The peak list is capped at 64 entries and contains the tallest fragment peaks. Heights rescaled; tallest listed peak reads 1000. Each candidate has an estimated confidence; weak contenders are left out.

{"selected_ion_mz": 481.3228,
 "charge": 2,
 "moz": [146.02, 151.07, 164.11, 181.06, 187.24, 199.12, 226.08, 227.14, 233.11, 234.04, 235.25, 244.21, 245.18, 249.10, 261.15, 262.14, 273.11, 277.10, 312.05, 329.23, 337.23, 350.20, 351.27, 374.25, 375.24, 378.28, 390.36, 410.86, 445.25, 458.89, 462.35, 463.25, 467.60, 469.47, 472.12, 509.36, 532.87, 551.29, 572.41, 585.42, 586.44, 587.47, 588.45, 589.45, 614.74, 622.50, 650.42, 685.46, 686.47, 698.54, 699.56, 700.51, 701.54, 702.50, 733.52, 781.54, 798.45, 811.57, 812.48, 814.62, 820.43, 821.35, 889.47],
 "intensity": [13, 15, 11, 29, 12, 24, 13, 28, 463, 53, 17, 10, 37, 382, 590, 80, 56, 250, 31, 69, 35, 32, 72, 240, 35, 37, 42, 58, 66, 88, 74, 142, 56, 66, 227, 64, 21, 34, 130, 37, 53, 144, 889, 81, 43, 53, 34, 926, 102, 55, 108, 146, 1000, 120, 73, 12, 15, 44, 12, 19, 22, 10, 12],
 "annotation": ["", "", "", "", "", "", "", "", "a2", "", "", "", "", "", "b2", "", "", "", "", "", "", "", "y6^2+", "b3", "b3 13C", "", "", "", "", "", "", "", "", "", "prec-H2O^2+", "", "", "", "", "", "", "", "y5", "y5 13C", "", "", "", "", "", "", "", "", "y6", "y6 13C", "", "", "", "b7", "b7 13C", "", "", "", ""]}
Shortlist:
1) FIIPQIVK[Label:2H(4)]	high
PTMs: a SILAC label on K8
Elemental formula: C48H76[2H]4N10O10
Theoretical neutral mass: 960.6310 Da
Share of listed intensity explained: 49%
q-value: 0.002
Organism: Homo sapiens
Order not fixed by the main ion series: F1-I2, P4-V7

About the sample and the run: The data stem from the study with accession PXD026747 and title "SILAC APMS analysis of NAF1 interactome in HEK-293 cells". Source species: Homo sapiens. Proteins were proteolysed with trypsin. Run on LTQ Orbitrap Elite. The fragment scans are low resolution (about ±0.5 m/z).